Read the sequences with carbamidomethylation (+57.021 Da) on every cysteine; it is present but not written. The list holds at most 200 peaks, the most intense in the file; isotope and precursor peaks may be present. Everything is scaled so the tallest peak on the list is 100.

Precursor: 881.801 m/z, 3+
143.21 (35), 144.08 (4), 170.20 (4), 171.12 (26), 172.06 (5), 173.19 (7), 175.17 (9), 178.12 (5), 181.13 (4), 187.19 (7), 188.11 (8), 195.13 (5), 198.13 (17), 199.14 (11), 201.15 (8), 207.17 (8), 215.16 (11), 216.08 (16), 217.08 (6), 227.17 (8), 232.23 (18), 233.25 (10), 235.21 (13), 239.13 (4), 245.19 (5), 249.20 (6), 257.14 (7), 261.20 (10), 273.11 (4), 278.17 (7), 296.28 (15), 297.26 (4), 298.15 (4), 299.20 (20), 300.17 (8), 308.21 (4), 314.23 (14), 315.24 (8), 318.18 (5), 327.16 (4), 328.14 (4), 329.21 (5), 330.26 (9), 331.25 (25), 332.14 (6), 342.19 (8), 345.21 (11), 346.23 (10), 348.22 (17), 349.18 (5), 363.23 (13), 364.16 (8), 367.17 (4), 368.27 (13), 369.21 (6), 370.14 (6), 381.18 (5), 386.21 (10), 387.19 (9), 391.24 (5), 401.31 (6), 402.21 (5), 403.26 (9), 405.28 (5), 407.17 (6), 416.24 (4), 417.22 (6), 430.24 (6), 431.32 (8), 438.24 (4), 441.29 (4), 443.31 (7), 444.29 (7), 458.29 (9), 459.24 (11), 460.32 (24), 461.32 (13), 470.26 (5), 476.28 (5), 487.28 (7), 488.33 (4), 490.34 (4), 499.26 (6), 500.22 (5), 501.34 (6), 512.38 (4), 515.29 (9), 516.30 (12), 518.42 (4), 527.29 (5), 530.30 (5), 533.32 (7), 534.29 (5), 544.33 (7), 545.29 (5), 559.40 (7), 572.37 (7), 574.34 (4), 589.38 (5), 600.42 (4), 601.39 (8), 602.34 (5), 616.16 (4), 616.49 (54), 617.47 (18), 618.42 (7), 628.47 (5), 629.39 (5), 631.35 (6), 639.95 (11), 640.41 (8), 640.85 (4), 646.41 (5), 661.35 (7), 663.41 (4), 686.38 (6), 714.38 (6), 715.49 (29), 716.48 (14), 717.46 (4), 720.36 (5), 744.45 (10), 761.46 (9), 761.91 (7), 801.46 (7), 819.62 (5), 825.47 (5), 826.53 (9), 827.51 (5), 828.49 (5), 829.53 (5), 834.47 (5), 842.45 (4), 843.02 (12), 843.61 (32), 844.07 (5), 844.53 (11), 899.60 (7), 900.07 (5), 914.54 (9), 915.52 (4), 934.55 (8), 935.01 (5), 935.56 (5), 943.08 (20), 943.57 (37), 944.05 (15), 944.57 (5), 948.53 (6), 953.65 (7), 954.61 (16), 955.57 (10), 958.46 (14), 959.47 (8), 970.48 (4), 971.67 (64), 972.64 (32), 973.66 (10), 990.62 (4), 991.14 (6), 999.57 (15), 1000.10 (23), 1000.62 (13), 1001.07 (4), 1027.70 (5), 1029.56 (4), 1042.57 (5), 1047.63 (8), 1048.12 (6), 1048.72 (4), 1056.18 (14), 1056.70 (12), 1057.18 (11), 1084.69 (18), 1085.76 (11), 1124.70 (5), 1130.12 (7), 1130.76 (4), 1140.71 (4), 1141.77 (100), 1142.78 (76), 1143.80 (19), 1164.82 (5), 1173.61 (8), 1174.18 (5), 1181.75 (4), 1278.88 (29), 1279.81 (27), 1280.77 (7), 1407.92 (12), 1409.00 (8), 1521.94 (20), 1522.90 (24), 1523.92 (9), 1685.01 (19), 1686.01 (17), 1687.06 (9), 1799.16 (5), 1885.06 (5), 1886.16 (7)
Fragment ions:
y1+ +R: 175.17
y2+ +G: 232.23
y3+ +V: 331.25
y4+ +E: 460.32
y5+ +V: 559.40
y6+ +G: 616.49
y7+ +V: 715.49
y8+ +Q: 843.61
y9+ +Q: 971.67
y10+ +I: 1084.69
y11+ +G: 1141.77
y12+ +H: 1278.88
y12++: 639.95
y13+ +E: 1407.92
y14+ +N: 1521.94
y14++: 761.46
y15+ +Y: 1685.01
y15++: 843.02
y16++ +I: 899.60
y17+ +S: 1885.06
y17++: 943.08
y18++ +L: 999.57
y19++ +L: 1056.18
y21++ +SF: 1173.61
b2+ +GI: 171.12
b3+ +Q: 299.20
b4+ +S: 386.21
b5+ +F: 533.32
b6+ +L: 646.41
y4-NH3+: 443.31
y8-NH3+: 826.53
y9-H2O+: 953.65
y9-NH3+: 954.61
y11-NH3+: 1124.70
b4-H2O+: 368.27
b5-H2O+: 515.29
b5-NH3+: 516.30
b6-H2O+: 628.47
a2+: 143.21
y6+ 13C: 617.47
y7+ 13C: 716.48
y8-NH3+ 13C: 827.51
y9-NH3+ 13C: 955.57
y9+ 13C: 972.64
y10+ 13C: 1085.76
y11+ 13C: 1142.78
y12+ 13C: 1279.81
y13+ 13C: 1409.00
y14+ 13C: 1522.90
y15+ 13C: 1686.01
y17+ 13C: 1886.16
Candidate sequences:
- GIQSFLLSIYNEHGIQQVGVEVGR: 99%
PTMs: none
Elemental formula: C118H187N33O36

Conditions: Cleavage enzyme: trypsin. For these spectra the fragmentation method was HCD. MS2 resolution: low (0.5 m/z tolerance).